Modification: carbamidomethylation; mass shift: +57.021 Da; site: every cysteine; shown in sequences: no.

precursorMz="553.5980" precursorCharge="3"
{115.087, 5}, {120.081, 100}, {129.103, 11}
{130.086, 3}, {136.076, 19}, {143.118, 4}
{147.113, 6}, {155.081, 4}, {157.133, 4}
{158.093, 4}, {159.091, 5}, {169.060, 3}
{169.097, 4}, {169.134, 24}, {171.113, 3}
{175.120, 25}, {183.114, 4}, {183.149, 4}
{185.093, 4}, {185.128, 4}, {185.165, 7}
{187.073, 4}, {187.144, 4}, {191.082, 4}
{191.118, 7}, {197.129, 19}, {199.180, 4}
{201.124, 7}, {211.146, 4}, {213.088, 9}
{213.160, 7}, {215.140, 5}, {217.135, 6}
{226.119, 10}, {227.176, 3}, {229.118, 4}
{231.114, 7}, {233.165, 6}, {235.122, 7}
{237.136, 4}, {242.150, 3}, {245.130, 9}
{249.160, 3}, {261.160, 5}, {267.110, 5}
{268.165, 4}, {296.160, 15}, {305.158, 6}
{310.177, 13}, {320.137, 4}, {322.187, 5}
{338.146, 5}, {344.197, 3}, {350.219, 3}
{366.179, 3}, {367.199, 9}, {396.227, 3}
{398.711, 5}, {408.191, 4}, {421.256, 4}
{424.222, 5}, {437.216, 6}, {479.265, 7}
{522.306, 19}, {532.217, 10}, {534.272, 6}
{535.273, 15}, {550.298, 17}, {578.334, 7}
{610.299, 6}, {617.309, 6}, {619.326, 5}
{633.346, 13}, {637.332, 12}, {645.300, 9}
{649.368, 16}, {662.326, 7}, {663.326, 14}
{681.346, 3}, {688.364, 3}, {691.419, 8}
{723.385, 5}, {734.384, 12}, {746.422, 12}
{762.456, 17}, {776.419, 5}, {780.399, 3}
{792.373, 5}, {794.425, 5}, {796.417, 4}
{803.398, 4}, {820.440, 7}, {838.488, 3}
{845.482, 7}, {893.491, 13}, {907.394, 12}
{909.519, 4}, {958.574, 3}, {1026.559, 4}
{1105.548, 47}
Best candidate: EGEPHLFDPDTVFR
Assignment confidence: very strong
Molecular formula: C75H107N19O24; Precursor mass error: -0.9 ppm; Matched intensity: 28%; Backbone bonds with an ion: 7 of 13; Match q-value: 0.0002; Source protein: Glutamate synthase (NADPH) large chain (gltB1, A0ABY3ZAX9); Protein positions: 830-843; Precursor neutral mass: 1657.772 Da; Order taken from the database: E1-G2, E3-D8
Fragment ions: [(120.08, "F immonium"), (175.12, "y1"), (522.31, "y4"), (734.38, "y6"), (907.39, "b8-H2O"), (637.33, "y5"), (532.22, "b5-H2O"), (645.30, "b6-H2O"), (610.30, "int. PHLFD"), (305.16, "y2-NH3"), (322.19, "y2"), (792.37, "b7-H2O"), (619.33, "y5-H2O"), (421.26, "y3"), (187.07, "b2"), (158.09, "y1-NH3"), (169.06, "b2-H2O")]

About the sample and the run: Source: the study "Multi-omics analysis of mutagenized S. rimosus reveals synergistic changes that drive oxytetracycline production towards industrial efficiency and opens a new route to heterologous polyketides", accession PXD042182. The biological material was derived from Streptomyces rimosus subsp. rimosus. Digestion: trypsin. Instrument of acquisition: Q Exactive HF. The software merged each recognised isotope cluster into one peak at charge 1.